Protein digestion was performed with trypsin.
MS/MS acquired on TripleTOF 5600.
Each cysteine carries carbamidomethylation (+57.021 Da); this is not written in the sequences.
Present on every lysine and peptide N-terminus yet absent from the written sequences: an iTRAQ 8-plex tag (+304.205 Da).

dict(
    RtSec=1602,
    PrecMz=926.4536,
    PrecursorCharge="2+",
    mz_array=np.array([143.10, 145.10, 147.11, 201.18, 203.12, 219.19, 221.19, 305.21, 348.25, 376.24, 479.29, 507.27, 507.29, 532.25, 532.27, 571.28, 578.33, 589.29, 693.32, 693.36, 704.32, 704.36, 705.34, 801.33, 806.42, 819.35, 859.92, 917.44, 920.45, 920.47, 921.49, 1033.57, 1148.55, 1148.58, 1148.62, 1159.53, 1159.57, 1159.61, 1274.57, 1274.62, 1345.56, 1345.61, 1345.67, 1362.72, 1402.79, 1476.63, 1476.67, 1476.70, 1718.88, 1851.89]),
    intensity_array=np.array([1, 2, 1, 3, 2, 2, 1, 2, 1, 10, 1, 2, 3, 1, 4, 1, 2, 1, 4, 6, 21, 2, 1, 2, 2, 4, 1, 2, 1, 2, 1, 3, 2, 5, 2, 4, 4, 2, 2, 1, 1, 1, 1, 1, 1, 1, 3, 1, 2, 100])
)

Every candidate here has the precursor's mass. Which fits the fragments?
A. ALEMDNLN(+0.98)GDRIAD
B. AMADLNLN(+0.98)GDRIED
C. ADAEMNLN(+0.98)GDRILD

Answer: B, AMADLNLN(+0.98)GDRIED. The b and y ions that match come to 4 for A, 15 for B and 3 for C.

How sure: confident
Peak assignments:
* 532.27 = y4
* 704.32 = y6
* 819.35 = y7
* 1159.57 = y10
* 1274.57 = y11
* 1345.61 = y12
* 1476.67 = y13
* 376.24 = b1
* 507.29 = b2
* 578.33 = b3
* 693.36 = b4
* 920.47 = b6
* 1033.57 = b7
* 1148.58 = b8
* 1718.88 = b13
* 801.33 = y7-H2O
* 571.28 = y10-H2O^2+
* 348.25 = a1
* 479.29 = a2
* 917.44 = prec-H2O^2+
* 305.21 = intact tag